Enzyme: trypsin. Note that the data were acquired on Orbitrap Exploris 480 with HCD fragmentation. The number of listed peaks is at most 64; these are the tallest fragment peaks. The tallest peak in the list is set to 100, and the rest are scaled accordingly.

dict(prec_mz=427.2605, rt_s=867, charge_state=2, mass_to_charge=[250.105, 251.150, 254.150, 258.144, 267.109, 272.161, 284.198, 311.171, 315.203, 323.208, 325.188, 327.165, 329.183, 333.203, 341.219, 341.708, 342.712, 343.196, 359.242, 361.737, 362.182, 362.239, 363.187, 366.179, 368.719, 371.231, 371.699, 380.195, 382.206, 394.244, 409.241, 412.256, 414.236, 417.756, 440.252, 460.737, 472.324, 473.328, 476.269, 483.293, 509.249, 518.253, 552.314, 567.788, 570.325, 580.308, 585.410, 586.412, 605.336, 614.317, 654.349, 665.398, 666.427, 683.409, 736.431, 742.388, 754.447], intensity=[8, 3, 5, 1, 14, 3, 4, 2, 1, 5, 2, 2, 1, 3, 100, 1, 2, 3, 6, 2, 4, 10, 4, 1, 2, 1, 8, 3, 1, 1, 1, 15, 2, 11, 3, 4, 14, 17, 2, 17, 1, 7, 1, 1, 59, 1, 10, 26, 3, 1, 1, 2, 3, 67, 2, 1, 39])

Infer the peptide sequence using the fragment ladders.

Neutral mass 852.506 Da (precursor m/z 427.2605, 2+).

Series: y; read from: C-terminus; start: water plus a proton (19.018):
y 341.219: +322.201 = an unresolved gap
y 412.256: +71.037 = A
y 483.293: +71.037 = A
y 570.325: +87.032 = S
y 683.409: +113.084 = L/I
y 754.447: +71.038 = A
Gap from the last y ion to MH+: 99.07 = V

Series: b; read from: N-terminus; start: a proton (1.007):
b 284.198: +283.191 = an unresolved gap
b 371.231: +87.033 = S

So far the sequence reads VALSAA(322.201 Da), with masses in place of the unread parts. Any L could be I.

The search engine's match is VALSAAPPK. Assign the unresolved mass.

PPK weighs 322.200, for the gap of 322.201.
The whole peptide comes to 852.507 Da, against 852.506 measured.

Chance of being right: 99%
Peak annotations: y3 341.219; y4 412.256; y5 483.293; y6 570.325; y7 683.409; y8 754.447; b3 284.198; b4 371.231; y3-H2O 323.208; y4-H2O 394.244; y6-H2O 552.314; y7-H2O 665.398; y7-H2O^2+ 333.203; y8-H2O 736.431; y8-H2O^2+ 368.719; int ALS-H2O 254.150; int ALS 272.161; int SAAP 327.165; int ALSA 343.196
Probably co-isolated: EHILLAR, 2+, precursor 426.26. Ions: b2 267.109; y3 359.242; b3 380.195; y4 472.324; y5 585.410